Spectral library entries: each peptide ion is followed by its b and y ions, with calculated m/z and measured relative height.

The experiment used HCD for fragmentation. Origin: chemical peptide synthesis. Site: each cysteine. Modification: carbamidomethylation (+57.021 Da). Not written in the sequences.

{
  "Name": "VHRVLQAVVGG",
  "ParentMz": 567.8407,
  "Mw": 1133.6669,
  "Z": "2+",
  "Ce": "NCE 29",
  "mass": [452.280, 402.746, 903.552, 501.814, 804.484, 232.129, 367.227, 530.325, 733.447, 133.061, 605.388, 237.135, 1002.621, 331.198, 393.236, 492.304, 898.547],
  "h": [1.00, 0.93, 0.38, 0.29, 0.24, 0.21, 0.13, 0.07, 0.07, 0.05, 0.05, 0.03, 0.03, 0.02, 0.02, 0.02, 0.02],
  "ann": ["b8++", "b7++", "b8", "b9++", "b7", "y3", "b6++", "b10++", "b6", "y2", "b5", "b2", "b9", "y4", "b3", "b4", "y9"]
}

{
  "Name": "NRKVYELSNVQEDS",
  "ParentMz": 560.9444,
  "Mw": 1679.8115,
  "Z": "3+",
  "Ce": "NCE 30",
  "mass": [552.793, 602.328, 221.077, 106.050, 666.357, 730.878, 788.392, 790.421, 903.505, 1104.580, 350.119, 498.315, 495.772, 1203.648],
  "h": [1.00, 0.65, 0.54, 0.44, 0.41, 0.21, 0.18, 0.17, 0.17, 0.16, 0.11, 0.11, 0.09, 0.09],
  "ann": ["b9++", "b10++", "y2", "y1", "b11++", "b12++", "b13++", "b6", "b7", "b9", "y3", "b4", "b8++", "b10"]
}

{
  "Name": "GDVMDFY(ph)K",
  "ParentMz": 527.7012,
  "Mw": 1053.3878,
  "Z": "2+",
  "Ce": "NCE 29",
  "mass": [783.278, 652.238, 537.211, 272.124, 390.142, 882.347, 147.113, 173.056, 392.143, 441.677],
  "h": [1.00, 0.88, 0.34, 0.29, 0.20, 0.15, 0.09, 0.09, 0.02, 0.02],
  "ann": ["y5", "y4", "y3", "b3", "y2", "y6", "y1", "b2", "y5++", "y6++"]
}

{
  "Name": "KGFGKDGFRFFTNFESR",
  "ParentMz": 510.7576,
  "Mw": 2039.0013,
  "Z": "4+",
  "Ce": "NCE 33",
  "mass": [262.151, 391.194, 538.262, 751.881, 644.335, 175.119, 704.344, 652.305, 637.976, 753.353, 761.857, 269.635, 186.124, 694.859, 390.214, 854.416, 518.309, 317.171, 333.192, 463.575, 497.267, 569.946, 618.969, 429.893, 501.589, 570.801, 602.299, 825.415, 825.905, 259.658, 550.939, 675.833, 326.656],
  "h": [1.00, 0.69, 0.43, 0.28, 0.24, 0.20, 0.20, 0.18, 0.17, 0.17, 0.17, 0.15, 0.14, 0.13, 0.08, 0.07, 0.06, 0.05, 0.05, 0.04, 0.04, 0.04, 0.04, 0.03, 0.03, 0.03, 0.03, 0.03, 0.03, 0.02, 0.02, 0.02, 0.01],
  "ann": ["y2", "y3", "y4", "b13++", "b11++", "y1", "y11++", "y5", "y16+++", "y6", "y12++", "y4++", "b2", "b12++", "b4", "y14++", "b5", "b6++", "b3", "b12+++", "b9++", "y14+++", "y15+++", "b11+++", "b13+++", "b10++", "y9++", "b14++", "y13++", "b5++", "y13+++", "y10++", "y5++"]
}

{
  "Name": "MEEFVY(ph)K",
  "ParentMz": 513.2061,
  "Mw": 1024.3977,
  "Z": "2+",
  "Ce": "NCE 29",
  "mass": [765.322, 390.142, 636.279, 261.090, 489.211, 894.365, 147.113, 537.201, 447.686],
  "h": [1.00, 0.95, 0.79, 0.73, 0.61, 0.58, 0.10, 0.02, 0.01],
  "ann": ["y5", "y2", "y4", "b2", "y3", "y6", "y1", "b4", "y6++"]
}